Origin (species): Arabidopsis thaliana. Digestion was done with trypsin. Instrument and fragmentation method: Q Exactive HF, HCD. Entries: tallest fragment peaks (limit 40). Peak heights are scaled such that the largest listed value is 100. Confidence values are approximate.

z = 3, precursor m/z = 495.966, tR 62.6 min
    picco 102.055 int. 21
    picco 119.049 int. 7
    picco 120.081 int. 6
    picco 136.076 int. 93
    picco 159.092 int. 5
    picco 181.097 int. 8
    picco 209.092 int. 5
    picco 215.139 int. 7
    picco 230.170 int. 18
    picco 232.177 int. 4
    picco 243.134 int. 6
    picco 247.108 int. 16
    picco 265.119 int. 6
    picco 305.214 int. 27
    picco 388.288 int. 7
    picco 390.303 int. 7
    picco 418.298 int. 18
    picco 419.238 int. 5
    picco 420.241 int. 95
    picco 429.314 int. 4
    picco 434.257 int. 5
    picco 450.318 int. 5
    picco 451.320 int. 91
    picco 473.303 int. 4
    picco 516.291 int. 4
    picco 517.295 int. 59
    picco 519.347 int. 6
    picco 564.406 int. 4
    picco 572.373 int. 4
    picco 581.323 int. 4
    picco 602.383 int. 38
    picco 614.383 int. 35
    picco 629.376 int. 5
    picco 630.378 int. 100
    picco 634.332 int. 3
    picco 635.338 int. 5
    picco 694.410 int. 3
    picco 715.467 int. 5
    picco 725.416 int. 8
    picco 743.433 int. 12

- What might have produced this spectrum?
  * (tmtpro)-DPLIEYK(tmtpro), firm, 99%

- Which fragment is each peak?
  102.055  E immonium
136.076  Y immonium
215.139  IE-CO internal
243.134  IE internal
305.214  intact tag
420.241  b1
451.320  y1
517.295  b2
602.383  a3
614.383  y2
630.378  b3
725.416  y3-H2O
743.433  y3

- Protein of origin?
  Protein translocase subunit SECA1, chloroplastic (SECA1, Q9SYI0), residues 947 to 953; number of other genes with the same peptide: 5.

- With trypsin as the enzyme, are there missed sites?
  There are none.